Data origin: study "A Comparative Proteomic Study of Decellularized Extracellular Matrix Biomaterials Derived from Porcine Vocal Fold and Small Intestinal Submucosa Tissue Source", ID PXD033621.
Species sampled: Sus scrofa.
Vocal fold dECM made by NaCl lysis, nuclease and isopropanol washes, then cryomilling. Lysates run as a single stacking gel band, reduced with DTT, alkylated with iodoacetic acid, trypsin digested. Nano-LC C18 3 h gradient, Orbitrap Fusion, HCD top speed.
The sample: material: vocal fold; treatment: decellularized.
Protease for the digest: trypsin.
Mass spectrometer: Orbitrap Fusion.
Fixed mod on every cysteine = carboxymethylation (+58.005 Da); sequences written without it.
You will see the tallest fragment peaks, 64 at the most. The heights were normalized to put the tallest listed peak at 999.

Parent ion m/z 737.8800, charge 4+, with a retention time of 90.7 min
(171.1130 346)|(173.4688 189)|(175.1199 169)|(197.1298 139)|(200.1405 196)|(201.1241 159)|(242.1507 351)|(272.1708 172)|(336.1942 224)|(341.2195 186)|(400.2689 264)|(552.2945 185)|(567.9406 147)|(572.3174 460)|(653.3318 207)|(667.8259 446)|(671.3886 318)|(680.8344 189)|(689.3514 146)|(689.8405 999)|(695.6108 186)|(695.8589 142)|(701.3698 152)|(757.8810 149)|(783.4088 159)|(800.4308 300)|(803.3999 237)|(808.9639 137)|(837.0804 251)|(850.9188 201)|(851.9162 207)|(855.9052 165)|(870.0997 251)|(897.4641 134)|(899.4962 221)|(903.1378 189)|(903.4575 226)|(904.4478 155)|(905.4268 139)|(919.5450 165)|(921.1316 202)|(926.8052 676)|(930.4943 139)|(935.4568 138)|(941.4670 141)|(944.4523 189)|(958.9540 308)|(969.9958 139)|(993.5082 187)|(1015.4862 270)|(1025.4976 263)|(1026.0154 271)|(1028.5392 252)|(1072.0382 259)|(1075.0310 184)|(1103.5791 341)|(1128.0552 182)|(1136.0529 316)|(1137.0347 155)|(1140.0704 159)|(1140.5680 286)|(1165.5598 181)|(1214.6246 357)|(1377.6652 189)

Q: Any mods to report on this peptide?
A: No, nothing to report.

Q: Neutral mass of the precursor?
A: 2947.491 Da [(m/z − 1.00728) × 4].

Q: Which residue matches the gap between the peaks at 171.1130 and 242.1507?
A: A residue mass of 71.0371, that of alanine (A), matches the observed gap of 71.0377.

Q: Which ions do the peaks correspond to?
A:
- y1, 175.1199
- y2, 272.1708
- y3, 400.2689
- y5, 572.3174
- y6, 671.3886
- y6^2, 336.1942
- y7, 800.4308
- y8, 899.4962
- y9, 1028.5392
- y10, 1214.6246
- y11, 1377.6652
- y11^2, 689.3514
- y12^2, 757.8810
- y14^2, 850.9188
- y16^2, 958.9540
- y17^2, 1015.4862
- y18^2, 1072.0382
- y19^2, 1136.0529
- y20^3, 803.3999
- y21^3, 837.0804
- y22^3, 870.0997
- y23^3, 903.1378
- y24^3, 926.8052
- b2, 171.1130
- b3, 242.1507
- b4, 341.2195
- b9, 919.5450
- b18^2, 1025.4976
- b19^2, 1075.0310
- y7-17, 783.4088
- y11-17^2, 680.8344
- internal VT, 201.1241

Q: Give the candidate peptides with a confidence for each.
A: AVAVVTHQLLSEGEHYWEVEVGDKPR 99%

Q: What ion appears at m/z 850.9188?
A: The peak at m/z 850.9188 is assigned to y14^2, which represents the last 14 residues (GEHYWEVEVGDKPR), charge 2+.

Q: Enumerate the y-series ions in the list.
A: y1, y2, y3, y5, y6, y7, y8, y9, y10, y11, y12, y14, y16, y17, y18, y19, y20, y21, y22, y23 and y24.